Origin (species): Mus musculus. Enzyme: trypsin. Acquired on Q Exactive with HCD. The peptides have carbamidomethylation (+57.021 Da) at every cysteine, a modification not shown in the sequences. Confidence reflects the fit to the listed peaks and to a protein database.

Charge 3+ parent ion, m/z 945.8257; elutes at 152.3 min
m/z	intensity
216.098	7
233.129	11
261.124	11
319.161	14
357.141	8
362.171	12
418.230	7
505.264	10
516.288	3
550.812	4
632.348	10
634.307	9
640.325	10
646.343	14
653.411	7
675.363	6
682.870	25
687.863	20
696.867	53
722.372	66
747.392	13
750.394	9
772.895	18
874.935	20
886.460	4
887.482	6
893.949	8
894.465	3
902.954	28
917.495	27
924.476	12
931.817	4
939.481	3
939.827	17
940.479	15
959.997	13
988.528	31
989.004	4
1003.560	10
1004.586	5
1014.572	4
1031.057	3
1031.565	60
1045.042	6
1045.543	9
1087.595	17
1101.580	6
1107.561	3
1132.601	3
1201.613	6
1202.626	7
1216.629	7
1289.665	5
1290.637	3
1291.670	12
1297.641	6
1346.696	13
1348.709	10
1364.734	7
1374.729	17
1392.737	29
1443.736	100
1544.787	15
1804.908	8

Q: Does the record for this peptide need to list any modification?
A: No reportable modification.

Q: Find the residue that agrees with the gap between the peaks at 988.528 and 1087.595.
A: The residue matching the gap of 99.067 is valine (V), residue mass 99.068.

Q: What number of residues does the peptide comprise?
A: Its length is 28 residues.

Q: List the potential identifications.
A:
1. SGAYSRKPALPYTPGSDVAGIIESVGDK 99%

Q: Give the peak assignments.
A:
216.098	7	b3
233.129	11	internal-PY-CO
261.124	11	internal-PY
319.161	14	y3
357.141	8	internal-PGSD
362.171	12	internal-PYT
418.230	7	y4
505.264	10	y5
516.288	3	b10(2+)
550.812	4	none
632.348	10	none
634.307	9	y6
640.325	10	none
646.343	14	b12(2+)
653.411	7	none
675.363	6	none
682.870	25	none
687.863	20	b13-H2O(2+)
696.867	53	b13(2+)
722.372	66	y15(2+)
747.392	13	y7
750.394	9	b7
772.895	18	y16(2+)
874.935	20	b17(2+)
886.460	4	none
887.482	6	none
893.949	8	y18-H2O(2+)
894.465	3	none
902.954	28	y18(2+)
917.495	27	y9
924.476	12	b18(2+)
931.817	4	none
939.481	3	none
939.827	17	precursor-H2O(3+)
940.479	15	none
959.997	13	b19(2+)
988.528	31	y10
989.004	4	none
1003.560	10	none
1004.586	5	none
1014.572	4	none
1031.057	3	none
1031.565	60	b10
1045.042	6	b21(2+)
1045.543	9	b21(2+) M+1
1087.595	17	y11
1101.580	6	b22(2+)
1107.561	3	none
1132.601	3	none
1201.613	6	none
1202.626	7	y12
1216.629	7	none
1289.665	5	y13
1290.637	3	none
1291.670	12	b12
1297.641	6	none
1346.696	13	y14
1348.709	10	none
1364.734	7	a13
1374.729	17	y27(2+)
1392.737	29	b13
1443.736	100	y15
1544.787	15	y16
1804.908	8	y18

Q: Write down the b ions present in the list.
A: b3, b7, b10, b12, b13, b17, b18, b19, b21 and b22.

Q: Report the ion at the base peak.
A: m/z 1443.736 is assigned as y15, that is, the last 15 residues (PGSDVAGIIESVGDK), charge 1+.

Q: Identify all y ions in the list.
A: y3, y4, y5, y6, y7, y9, y10, y11, y12, y13, y14, y15, y16, y18 and y27.